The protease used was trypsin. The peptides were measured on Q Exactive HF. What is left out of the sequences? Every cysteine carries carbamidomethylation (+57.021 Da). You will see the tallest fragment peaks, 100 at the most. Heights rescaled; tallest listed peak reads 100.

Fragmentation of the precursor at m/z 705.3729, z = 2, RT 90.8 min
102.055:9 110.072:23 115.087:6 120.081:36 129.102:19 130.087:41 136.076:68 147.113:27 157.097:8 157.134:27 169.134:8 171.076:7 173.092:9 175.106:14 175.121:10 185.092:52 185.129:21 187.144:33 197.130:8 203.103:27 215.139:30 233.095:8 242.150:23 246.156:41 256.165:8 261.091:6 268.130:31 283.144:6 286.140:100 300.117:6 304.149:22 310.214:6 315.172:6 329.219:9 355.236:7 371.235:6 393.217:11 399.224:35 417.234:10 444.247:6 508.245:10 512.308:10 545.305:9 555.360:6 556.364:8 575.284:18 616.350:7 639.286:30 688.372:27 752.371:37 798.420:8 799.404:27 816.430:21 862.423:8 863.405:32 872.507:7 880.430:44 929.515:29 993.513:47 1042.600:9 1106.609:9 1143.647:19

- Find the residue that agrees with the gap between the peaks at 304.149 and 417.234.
  The two peaks differ by 113.085; this matches leucine or isoleucine (L/I), residue mass 113.084.

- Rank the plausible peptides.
  TTTLLQIMDM[Oxidation]VK (almost certain, 99%)

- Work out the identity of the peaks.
  * 147.113 = y1
* 393.217 = y3
* 508.245 = y4
* 639.286 = y5
* 752.371 = y6
* 880.430 = y7
* 993.513 = y8
* 203.103 = b2
* 304.149 = b3
* 417.234 = b4
* 129.102 = y1-18
* 130.087 = y1-17
* 329.219 = y3-64
* 444.247 = y4-64
* 575.284 = y5-64
* 688.372 = y6-64
* 816.430 = y7-64
* 862.423 = y7-18
* 863.405 = y7-17
* 929.515 = y8-64
* 1042.600 = y9-64
* 1143.647 = y10-64
* 185.092 = b2-18
* 286.140 = b3-18
* 399.224 = b4-18
* 512.308 = b5-18
* 175.106 = a2
* 187.144 = internal TL-28
* 197.130 = internal TL-18
* 215.139 = internal TL
* 242.150 = internal LQ
* 355.236 = internal LLQ

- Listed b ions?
  b2, b3 and b4.